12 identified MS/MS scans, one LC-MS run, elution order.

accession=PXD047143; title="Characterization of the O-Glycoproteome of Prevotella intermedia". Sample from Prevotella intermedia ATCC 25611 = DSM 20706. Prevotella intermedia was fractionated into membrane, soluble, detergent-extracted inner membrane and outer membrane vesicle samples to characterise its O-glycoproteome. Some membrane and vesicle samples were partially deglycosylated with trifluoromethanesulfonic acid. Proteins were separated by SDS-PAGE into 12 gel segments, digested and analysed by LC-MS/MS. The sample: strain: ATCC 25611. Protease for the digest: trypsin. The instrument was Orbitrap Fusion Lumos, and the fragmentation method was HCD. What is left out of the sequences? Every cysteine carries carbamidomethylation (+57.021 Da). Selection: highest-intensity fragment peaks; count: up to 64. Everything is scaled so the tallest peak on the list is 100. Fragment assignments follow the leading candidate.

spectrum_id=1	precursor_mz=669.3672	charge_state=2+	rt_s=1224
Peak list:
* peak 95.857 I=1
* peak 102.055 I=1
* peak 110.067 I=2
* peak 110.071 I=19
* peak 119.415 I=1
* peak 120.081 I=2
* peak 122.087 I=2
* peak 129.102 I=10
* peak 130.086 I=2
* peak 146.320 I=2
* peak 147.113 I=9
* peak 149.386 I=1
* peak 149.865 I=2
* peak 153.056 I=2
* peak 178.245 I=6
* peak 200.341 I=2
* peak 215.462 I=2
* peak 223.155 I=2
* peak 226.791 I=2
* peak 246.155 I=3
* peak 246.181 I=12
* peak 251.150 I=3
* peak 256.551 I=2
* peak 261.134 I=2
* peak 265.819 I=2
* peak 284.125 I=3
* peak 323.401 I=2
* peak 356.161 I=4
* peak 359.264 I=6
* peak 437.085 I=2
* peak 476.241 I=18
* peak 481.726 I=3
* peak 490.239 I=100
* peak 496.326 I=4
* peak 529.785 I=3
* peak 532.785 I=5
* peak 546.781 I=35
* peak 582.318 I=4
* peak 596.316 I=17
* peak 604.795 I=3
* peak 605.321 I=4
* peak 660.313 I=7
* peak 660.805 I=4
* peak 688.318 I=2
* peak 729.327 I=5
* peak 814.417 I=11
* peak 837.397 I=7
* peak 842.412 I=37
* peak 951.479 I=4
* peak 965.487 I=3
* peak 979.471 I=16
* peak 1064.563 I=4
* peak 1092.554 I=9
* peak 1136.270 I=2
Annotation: y(1) 147.113; y(2) 246.181; y(3) 359.264; y(4) 496.326; b(6) 729.327; b(7) 842.412; b(8) 979.471; b(8)++ 490.239; b(9) 1092.554; b(9)++ 546.781; b(10)++ 596.316; y(1)-H2O 129.102; y(1)-NH3 130.086; b(6)-H2O++ 356.161; b(8)-NH3++ 481.726; a(7) 814.417; a(8) 951.479; a(9) 1064.563; int. IH-CO 223.155; int. IH 251.150; immonium E 102.055; immonium H 110.071
Peptide: RENNQSIHIVK, confident
Monoisotopic mass: 1336.7211 Da; Share of listed intensity explained: 75%

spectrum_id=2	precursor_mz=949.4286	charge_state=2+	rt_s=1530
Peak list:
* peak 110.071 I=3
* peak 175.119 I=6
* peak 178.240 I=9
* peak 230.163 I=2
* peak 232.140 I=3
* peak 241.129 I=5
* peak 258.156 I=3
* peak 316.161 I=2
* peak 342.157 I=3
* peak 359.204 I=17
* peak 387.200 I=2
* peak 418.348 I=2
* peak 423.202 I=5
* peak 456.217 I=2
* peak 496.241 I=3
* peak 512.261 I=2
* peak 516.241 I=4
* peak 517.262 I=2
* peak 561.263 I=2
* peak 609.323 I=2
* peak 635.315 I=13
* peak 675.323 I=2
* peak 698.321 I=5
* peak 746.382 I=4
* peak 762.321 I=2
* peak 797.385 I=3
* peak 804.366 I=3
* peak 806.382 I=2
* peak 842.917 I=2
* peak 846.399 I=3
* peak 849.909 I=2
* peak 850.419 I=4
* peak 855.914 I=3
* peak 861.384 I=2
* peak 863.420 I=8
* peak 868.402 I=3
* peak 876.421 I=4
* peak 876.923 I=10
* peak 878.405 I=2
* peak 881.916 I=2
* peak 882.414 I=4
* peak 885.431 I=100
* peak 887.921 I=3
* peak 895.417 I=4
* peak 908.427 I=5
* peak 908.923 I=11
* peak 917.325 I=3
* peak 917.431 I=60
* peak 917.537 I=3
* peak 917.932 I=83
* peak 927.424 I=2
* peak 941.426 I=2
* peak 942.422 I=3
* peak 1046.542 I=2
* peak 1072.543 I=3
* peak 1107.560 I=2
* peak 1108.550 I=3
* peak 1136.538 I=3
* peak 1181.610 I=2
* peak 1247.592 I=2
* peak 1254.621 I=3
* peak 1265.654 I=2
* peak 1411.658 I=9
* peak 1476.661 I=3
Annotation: y(1) 175.119; y(3) 423.202; y(6) 762.321; y(7) 861.384; b(2) 258.156; b(3) 387.200; b(4) 516.241; b(9) 1136.538; y(5)-CH4SO 561.263; y(6)-CH4SO 698.321; y(7)-CH4SO 797.385; b(2)-NH3 241.129; b(9)-CH4SO 1072.543; b(12)-CH4SO 1411.658; a(2) 230.163; a(3) 359.204; a(9) 1108.550; prec-CH4SO++ 917.431; immonium H 110.071; prec-CH4SO++ isotope 917.932
Peptide: TREEFM[Oxidation]NLVHSDTM[Oxidation]R, fairly confident
Monoisotopic mass: 1896.8458 Da; Share of listed intensity explained: 47%

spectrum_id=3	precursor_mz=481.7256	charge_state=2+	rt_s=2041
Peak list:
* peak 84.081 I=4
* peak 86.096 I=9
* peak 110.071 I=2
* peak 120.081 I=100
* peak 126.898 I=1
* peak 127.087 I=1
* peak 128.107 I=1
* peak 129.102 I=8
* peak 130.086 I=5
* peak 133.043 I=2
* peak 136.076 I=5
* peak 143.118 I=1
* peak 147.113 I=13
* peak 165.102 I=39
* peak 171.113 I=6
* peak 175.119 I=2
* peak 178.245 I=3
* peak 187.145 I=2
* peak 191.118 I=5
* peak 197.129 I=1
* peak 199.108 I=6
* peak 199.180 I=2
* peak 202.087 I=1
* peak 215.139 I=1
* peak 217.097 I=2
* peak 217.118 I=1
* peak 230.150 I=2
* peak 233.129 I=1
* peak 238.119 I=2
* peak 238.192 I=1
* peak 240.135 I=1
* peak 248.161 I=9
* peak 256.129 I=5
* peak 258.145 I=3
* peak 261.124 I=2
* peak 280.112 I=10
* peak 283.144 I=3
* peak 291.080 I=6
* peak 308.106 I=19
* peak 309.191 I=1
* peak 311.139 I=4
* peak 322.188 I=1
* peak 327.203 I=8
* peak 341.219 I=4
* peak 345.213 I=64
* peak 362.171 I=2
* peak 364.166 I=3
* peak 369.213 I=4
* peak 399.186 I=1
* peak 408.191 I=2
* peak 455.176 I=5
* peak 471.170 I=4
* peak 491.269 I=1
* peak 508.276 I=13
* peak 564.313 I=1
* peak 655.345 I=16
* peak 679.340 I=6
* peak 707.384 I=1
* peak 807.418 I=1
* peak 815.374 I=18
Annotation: y(1) 147.113; y(2) 248.161; y(3) 345.213; y(4) 508.276; y(5) 655.345; y(6) 815.374; y(6)++ 408.191; b(2) 308.106; b(3) 455.176; y(1)-H2O 129.102; y(1)-NH3 130.086; y(2)-H2O 230.150; y(3)-H2O 327.203; y(6)-H2O++ 399.186; a(2) 280.112; int. PT-CO 171.113; int. PT 199.108; int. YP-CO 233.129; int. YP 261.124; int. FY-CO 283.144; int. FY 311.139; int. YPT 362.171; int. CFY 471.170; immonium K-NH3 84.081; immonium F 120.081; immonium C(cam) 133.043; immonium Y 136.076
Peptide: FCFYPTK, confident
Monoisotopic mass: 961.4368 Da; Share of listed intensity explained: 74%

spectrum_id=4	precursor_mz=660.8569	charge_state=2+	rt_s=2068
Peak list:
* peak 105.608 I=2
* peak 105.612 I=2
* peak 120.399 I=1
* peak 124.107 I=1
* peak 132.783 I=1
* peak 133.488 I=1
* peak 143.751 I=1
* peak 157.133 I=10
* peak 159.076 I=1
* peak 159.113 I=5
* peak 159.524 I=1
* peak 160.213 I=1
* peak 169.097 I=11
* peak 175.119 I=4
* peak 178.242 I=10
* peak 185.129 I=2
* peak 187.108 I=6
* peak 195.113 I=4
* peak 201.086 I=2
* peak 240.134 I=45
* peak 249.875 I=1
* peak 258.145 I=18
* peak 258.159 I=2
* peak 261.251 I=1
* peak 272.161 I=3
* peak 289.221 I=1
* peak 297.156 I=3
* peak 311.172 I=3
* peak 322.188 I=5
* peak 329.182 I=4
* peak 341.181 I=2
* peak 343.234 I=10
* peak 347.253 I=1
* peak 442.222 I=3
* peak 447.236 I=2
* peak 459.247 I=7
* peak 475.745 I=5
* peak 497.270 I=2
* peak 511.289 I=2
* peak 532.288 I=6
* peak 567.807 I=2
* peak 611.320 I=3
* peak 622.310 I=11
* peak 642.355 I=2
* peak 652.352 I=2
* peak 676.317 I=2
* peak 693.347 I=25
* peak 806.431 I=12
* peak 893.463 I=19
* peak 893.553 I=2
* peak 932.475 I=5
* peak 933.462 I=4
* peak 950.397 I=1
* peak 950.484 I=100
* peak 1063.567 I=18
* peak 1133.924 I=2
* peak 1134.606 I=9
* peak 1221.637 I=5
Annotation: y(1) 175.119; y(2) 322.188; y(3) 459.247; y(4) 622.310; y(5) 693.347; y(6) 806.431; y(7) 893.463; y(7)++ 447.236; y(8) 950.484; y(8)++ 475.745; y(9) 1063.567; y(9)++ 532.288; y(10) 1134.606; y(10)++ 567.807; y(11) 1221.637; y(11)++ 611.320; b(2) 187.108; b(3) 258.145; y(3)-NH3 442.222; y(5)-NH3 676.317; y(8)-H2O 932.475; y(8)-NH3 933.462; b(2)-H2O 169.097; b(3)-H2O 240.134; b(6)-H2O 497.270; a(2) 159.113; int. AI-CO 157.133; int. SA 159.076; int. AI 185.129; int. SAI 272.161; int. SAIG 329.182
Peptide: VSAIGSIAYHFR, confident
Monoisotopic mass: 1319.6986 Da; Share of listed intensity explained: 84%

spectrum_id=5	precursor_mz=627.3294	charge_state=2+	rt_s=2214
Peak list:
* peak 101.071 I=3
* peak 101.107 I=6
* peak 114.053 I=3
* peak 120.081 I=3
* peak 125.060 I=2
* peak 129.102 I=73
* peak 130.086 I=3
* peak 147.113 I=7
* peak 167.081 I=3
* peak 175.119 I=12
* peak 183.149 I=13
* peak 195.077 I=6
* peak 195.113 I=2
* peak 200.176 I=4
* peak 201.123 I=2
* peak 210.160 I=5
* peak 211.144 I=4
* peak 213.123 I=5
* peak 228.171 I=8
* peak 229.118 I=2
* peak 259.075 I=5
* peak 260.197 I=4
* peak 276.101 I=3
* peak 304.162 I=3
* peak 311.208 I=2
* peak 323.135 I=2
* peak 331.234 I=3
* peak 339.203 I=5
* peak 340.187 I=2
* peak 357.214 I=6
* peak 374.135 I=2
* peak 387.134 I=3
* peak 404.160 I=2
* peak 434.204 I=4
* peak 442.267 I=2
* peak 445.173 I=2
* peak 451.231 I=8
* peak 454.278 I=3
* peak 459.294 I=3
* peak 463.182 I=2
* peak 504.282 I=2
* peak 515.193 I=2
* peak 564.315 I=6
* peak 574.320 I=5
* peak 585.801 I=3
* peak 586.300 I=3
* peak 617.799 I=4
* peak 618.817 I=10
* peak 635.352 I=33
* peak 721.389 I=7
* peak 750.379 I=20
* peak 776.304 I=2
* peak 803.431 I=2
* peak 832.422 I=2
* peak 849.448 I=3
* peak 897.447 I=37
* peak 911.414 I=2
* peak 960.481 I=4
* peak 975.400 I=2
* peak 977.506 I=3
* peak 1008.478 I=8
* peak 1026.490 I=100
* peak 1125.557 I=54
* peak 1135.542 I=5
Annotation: y(1) 175.119; y(2) 304.162; y(3) 451.231; y(4) 564.315; y(5) 635.352; y(6) 750.379; y(7) 897.447; y(8) 1026.490; y(9) 1125.557; b(2) 228.171; b(3) 357.214; b(4) 504.282; b(7) 803.431; y(3)-NH3 434.204; y(8)-H2O 1008.478; b(2)-H2O 210.160; b(2)-NH3 211.144; b(3)-H2O 339.203; b(3)-NH3 340.187; a(1) 101.107; a(2) 200.176; prec-NH3++ 618.817; int. VE-CO 201.123; int. VE 229.118; int. EFDA 463.182; immonium F 120.081
Peptide: KVEFDAIFER, confident
Monoisotopic mass: 1252.6452 Da; Share of listed intensity explained: 64%

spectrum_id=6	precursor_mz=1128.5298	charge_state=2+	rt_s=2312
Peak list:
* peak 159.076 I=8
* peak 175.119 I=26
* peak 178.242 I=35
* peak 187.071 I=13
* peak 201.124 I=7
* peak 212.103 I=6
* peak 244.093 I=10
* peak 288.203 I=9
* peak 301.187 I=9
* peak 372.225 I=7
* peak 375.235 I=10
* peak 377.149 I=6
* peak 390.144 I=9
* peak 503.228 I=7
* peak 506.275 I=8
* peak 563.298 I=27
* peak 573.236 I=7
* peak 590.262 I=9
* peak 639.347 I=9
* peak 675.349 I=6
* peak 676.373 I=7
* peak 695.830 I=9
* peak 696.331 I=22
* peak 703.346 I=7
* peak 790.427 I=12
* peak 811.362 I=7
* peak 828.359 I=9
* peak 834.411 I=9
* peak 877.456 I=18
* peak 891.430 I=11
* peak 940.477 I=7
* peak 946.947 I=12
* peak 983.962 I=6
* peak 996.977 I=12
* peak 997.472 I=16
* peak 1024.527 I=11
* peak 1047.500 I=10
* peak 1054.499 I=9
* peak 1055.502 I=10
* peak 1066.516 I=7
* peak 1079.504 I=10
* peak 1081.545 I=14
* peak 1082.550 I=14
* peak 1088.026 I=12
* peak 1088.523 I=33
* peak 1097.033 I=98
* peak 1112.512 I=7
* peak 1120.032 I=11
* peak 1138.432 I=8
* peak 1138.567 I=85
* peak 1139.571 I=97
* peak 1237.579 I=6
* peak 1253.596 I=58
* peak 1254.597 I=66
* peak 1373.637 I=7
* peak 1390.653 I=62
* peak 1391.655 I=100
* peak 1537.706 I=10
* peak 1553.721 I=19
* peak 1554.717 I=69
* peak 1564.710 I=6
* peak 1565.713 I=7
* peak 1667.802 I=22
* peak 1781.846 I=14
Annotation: y(1) 175.119; y(2) 288.203; y(3) 375.235; y(4) 506.275; y(5) 563.298; y(7) 790.427; y(8) 877.456; y(9) 1024.527; y(10) 1081.545; y(11) 1138.567; y(12) 1253.596; y(13) 1390.653; y(13)++ 695.830; y(14) 1553.721; b(2) 201.124; b(5) 590.262; b(6) 703.346; y(13)-NH3 1373.637; b(5)-NH3 573.236; b(6)-CH4SO 639.347; b(9)-CH4SO 1054.499; a(6) 675.349; int. TM[Oxidation]Q 377.149; int. M[Oxidation]QN 390.144; int. M[Oxidation]QNL 503.228; b(9)-CH4SO isotope 1055.502; y(10) isotope 1082.550; y(11) isotope 1139.571; y(12) isotope 1254.597; y(13) isotope 1391.655
Peptide: VTM[Oxidation]QNLYHDGGFSNIGMSLR, confident
Monoisotopic mass: 2255.0463 Da; Share of listed intensity explained: 58%

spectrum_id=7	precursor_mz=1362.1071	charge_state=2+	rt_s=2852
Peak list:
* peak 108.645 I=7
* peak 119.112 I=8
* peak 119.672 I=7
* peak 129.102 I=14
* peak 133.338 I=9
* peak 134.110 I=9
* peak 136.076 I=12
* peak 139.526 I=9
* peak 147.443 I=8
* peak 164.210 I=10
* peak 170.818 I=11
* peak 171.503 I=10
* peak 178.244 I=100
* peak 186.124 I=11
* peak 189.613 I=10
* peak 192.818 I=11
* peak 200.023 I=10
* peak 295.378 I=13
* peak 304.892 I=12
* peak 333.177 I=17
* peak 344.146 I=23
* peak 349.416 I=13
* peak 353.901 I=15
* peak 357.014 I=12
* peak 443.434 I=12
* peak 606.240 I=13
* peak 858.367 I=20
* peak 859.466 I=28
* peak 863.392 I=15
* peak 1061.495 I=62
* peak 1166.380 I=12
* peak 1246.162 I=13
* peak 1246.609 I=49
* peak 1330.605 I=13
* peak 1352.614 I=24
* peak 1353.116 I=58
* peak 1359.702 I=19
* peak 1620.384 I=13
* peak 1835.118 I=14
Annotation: y(3) 333.177; y(8) 863.392; y(10) 1061.495; y(12) 1246.609; y(13) 1359.702; b(3) 344.146; b(5) 606.240; y(1)-H2O 129.102; y(2)-H2O 186.124; immonium Y 136.076
Peptide: DDIFDYYDSTEIGKPTGNDMLEGK, fairly confident
Monoisotopic mass: 2722.1956 Da; Share of listed intensity explained: 32%

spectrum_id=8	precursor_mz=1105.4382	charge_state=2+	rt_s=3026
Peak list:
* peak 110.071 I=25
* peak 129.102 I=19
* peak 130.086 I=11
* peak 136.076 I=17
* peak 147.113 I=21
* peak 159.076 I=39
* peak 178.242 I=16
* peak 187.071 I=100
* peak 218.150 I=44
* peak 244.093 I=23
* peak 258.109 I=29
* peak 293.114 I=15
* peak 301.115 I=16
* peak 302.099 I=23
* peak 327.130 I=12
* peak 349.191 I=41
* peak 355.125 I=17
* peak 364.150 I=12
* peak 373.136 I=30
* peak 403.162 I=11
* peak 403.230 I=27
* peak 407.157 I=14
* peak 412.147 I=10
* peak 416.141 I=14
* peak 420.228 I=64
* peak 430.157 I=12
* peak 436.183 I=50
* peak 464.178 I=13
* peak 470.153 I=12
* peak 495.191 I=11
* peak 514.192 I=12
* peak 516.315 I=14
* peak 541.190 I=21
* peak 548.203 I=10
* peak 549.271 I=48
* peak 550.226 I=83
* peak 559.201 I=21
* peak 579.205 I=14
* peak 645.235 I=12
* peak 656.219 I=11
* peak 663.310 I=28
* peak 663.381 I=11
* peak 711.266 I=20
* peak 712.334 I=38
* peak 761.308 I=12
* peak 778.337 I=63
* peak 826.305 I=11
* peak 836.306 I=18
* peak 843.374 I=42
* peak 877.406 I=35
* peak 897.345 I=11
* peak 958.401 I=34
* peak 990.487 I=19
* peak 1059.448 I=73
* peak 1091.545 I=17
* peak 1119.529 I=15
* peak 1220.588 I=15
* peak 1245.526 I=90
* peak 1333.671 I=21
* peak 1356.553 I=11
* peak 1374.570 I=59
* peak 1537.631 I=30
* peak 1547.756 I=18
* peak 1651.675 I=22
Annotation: y(1) 147.113; y(2) 218.150; y(3) 349.191; y(4) 420.228; y(5) 549.271; y(6) 712.334; y(7) 843.374; y(8) 958.401; y(9) 1059.448; y(10) 1245.526; y(11) 1374.570; y(12) 1537.631; y(13) 1651.675; b(2) 187.071; b(3) 258.109; b(4) 373.136; b(5) 430.157; b(6) 559.201; b(8) 836.306; y(1)-H2O 129.102; y(1)-NH3 130.086; y(11)-H2O 1356.553; b(4)-H2O 355.125; b(5)-H2O 412.147; b(6)-H2O 541.190; b(7)-NH3 656.219; a(2) 159.076; int. EN 244.093; int. YE 293.114; int. GEN 301.115; int. DGE 302.099; int. YEA 364.150; int. WTD 403.162; int. ENY 407.157; int. DGEN 416.141; int. GENY 464.178; int. MYEA 495.191; immonium Y 136.076
Peptide: DAADGENYEWTDMYEAMAK, confident
Monoisotopic mass: 2208.8616 Da; Share of listed intensity explained: 66%

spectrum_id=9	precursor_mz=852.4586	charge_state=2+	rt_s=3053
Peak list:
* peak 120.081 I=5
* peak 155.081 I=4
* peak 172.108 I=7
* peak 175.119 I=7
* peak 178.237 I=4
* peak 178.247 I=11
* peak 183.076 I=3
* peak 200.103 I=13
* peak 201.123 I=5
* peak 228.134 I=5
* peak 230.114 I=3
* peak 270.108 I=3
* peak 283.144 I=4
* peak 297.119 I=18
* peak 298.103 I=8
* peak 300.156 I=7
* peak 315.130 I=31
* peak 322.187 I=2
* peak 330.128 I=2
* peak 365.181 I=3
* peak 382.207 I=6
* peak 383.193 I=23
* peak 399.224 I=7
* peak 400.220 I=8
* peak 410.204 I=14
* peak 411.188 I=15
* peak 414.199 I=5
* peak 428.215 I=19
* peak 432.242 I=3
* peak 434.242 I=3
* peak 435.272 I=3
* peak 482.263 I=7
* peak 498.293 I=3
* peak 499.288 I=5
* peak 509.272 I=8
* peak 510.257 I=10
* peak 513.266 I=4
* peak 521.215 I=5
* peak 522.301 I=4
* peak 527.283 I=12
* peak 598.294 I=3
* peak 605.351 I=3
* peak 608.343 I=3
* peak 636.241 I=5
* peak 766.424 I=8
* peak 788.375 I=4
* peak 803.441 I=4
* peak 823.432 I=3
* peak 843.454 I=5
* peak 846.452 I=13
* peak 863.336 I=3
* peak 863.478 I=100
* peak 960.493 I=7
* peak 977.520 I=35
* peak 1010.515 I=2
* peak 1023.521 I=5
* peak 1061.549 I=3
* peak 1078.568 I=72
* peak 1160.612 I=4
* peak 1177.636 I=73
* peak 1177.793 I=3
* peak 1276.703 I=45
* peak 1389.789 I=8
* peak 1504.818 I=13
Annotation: y(1) 175.119; y(2) 322.187; y(3) 435.272; y(4) 522.301; y(6) 766.424; y(7) 863.478; y(7)++ 432.242; y(8) 977.520; y(9) 1078.568; y(10) 1177.636; y(11) 1276.703; y(12) 1389.789; y(13) 1504.818; b(2) 200.103; b(3) 315.130; b(4) 428.215; b(5) 527.283; y(7)-NH3 846.452; y(8)-NH3 960.493; y(9)-NH3 1061.549; y(10)-NH3 1160.612; b(2)-NH3 183.076; b(3)-H2O 297.119; b(3)-NH3 298.103; b(4)-H2O 410.204; b(4)-NH3 411.188; b(5)-H2O 509.272; b(5)-NH3 510.257; b(6)-H2O 608.343; b(8)-H2O 823.432; a(2) 172.108; a(4) 400.220; a(5) 499.288; prec-H2O++ 843.454; int. VT 201.123; int. ADI 300.156; int. ADIV 399.224; immonium F 120.081
Peptide: QADIVVTNPPFSLFR, confident
Monoisotopic mass: 1702.9043 Da; Share of listed intensity explained: 83%

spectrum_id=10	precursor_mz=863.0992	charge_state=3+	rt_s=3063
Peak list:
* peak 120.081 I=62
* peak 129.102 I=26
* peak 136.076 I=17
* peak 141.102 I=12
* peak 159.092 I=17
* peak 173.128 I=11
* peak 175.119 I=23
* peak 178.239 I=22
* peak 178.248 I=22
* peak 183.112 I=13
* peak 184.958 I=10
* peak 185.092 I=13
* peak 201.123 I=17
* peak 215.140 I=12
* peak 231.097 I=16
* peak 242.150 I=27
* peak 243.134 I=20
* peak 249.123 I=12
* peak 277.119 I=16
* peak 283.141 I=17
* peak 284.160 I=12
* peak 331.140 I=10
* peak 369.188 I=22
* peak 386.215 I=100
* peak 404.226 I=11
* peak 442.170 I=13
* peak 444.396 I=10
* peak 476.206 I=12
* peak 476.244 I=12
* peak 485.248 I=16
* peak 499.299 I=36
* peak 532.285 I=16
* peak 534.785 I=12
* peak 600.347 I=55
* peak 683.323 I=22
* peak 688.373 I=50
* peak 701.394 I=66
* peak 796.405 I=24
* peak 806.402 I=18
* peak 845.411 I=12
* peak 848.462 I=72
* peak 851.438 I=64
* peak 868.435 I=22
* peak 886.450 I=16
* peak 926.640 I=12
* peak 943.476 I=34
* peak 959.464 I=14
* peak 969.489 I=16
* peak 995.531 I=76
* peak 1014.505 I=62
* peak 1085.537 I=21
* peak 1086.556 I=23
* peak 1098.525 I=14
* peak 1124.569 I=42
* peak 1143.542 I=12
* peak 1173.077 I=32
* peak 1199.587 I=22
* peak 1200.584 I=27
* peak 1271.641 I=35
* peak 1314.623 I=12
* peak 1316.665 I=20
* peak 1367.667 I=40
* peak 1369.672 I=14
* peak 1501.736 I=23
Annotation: y(1) 175.119; y(3) 386.215; y(4) 499.299; y(5) 600.347; y(6) 701.394; y(7) 848.462; y(8) 995.531; y(9) 1124.569; y(10) 1271.641; y(12) 1501.736; b(8) 886.450; b(12) 1316.665; y(3)-NH3 369.188; b(8)-H2O 868.435; b(9)-H2O 969.489; b(9)-H2O++ 485.248; b(10)-H2O++ 534.785; a(2) 201.123; int. LT 215.140; int. ET 231.097; int. FT 249.123; int. EF 277.119; immonium F 120.081
Peptide: EVKEETGLTVTEFEFFTTLPNR, confident
Monoisotopic mass: 2586.2853 Da; Share of listed intensity explained: 48%

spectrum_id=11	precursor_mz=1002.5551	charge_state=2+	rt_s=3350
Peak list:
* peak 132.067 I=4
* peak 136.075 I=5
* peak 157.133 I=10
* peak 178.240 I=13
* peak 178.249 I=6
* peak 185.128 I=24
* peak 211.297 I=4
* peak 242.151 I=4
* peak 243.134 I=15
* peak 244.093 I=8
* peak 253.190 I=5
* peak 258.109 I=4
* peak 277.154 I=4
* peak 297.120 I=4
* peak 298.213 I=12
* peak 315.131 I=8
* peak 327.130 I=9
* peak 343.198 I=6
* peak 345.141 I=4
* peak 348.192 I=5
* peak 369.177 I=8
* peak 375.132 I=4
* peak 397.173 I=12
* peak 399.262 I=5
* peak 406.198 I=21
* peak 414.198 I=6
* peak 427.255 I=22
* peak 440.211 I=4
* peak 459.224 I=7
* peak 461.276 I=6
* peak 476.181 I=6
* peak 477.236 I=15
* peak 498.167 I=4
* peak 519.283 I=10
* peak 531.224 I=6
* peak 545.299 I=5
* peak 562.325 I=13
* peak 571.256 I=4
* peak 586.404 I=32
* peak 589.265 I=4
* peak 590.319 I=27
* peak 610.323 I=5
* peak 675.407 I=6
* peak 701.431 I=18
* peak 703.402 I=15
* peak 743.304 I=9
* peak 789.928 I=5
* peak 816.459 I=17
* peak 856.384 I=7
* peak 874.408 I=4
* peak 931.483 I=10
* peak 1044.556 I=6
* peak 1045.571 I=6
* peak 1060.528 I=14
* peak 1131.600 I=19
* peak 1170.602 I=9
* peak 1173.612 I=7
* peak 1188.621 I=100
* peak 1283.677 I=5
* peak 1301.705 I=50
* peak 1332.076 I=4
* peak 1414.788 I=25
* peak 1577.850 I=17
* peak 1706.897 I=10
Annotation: y(5) 586.404; y(6) 701.431; y(7) 816.459; y(8) 931.483; y(10) 1131.600; y(11) 1188.621; y(12) 1301.705; y(13) 1414.788; y(14) 1577.850; y(15) 1706.897; b(2) 185.128; b(3) 298.213; b(4) 427.255; b(5) 590.319; b(6) 703.402; y(11)-H2O 1170.602; a(2) 157.133; a(4) 399.262; a(5) 562.325; a(6) 675.407; int. LE 243.134; int. YL 277.154; int. LEY 406.198; int. ILEY 519.283; immonium Y 136.075
Peptide: AILEYLIGSLDDDGLLRK, confident
Monoisotopic mass: 2003.0939 Da; Share of listed intensity explained: 67%

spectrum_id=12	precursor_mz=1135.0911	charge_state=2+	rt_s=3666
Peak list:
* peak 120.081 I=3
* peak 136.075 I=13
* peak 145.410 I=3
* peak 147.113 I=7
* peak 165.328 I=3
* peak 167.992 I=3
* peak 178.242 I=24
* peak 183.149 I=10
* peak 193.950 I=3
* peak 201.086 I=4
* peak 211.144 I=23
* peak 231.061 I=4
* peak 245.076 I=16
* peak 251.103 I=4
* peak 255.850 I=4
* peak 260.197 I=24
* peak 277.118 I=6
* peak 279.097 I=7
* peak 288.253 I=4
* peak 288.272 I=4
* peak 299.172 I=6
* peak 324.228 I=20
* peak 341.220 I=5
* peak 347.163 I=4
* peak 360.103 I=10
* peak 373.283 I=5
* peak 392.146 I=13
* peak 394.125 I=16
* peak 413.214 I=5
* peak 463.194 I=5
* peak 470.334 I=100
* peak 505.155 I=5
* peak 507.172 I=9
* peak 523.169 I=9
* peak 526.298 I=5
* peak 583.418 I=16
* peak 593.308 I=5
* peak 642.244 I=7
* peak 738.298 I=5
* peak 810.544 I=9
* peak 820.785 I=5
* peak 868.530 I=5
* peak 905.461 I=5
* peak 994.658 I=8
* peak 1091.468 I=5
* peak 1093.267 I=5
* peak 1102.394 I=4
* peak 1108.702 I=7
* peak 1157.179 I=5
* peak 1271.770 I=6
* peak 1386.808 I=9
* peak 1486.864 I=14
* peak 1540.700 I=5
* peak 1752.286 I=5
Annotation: y(1) 147.113; y(2) 260.197; y(3) 373.283; y(4) 470.334; y(5) 583.418; y(7) 810.544; y(9) 994.658; y(10) 1108.702; y(11) 1271.770; y(13) 1486.864; b(2) 279.097; b(3) 394.125; b(4) 523.169; b(4)-H2O 505.155; a(2) 251.103; int. IP-CO 183.149; int. IP 211.144; int. DD 231.061; int. DE 245.076; int. EF 277.118; int. NAI 299.172; int. IIP 324.228; int. INI 341.220; int. DDE 360.103; int. DEF 392.146; int. NAIN 413.214; int. NYNA 463.194; int. DDEF 507.172; immonium F 120.081; immonium Y 136.075
Peptide: YDDEFLTNYNAINIIPLLK, confident
Monoisotopic mass: 2268.1678 Da; Share of listed intensity explained: 75%